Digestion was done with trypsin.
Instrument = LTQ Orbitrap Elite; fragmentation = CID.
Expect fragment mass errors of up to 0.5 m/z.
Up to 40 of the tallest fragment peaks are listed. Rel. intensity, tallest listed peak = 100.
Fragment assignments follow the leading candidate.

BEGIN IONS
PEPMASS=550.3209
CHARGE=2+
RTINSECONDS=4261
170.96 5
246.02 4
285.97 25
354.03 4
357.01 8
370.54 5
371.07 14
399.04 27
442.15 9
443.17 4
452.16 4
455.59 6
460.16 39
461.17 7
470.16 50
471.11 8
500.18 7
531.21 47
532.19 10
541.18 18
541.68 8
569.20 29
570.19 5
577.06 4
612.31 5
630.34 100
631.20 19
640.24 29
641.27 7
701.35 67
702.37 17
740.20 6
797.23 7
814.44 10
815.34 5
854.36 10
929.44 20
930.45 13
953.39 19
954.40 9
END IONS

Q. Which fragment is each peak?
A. 630.34 (y6), 701.35 (y7), 470.16 (b5), 531.21 (y5), 460.16 (y4), 569.20 (b6), 640.24 (b7), 399.04 (b4), 285.97 (b3), 929.44 (y9), 631.20 (y6 M+1), 953.39 (b10), 541.18 (prec-18^2), 702.37 (y7 M+1), 371.07 (a4), 930.45 (y9 M+1), 814.44 (y8), 854.36 (b9), 532.19 (y5 M+1), 442.15 (y4-18 or a5), 954.40 (b10 M+1), 471.11 (b5 M+1), 461.17 (y4 M+1), 641.27 (b7 M+1), 815.34 (y8 M+1), 170.96 (b2), 570.19 (b6 M+1), 246.02 (y2), 452.16 (b5-18)

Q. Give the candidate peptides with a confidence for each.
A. GIDLAVADVVK (prob. 98%)

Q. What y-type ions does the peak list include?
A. y2, y4, y5, y6, y7, y8 and y9.

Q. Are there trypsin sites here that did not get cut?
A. There are none.

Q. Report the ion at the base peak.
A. The ion y6 gives the peak at m/z 630.34; it corresponds to the last 6 residues (VADVVK), charge 1+.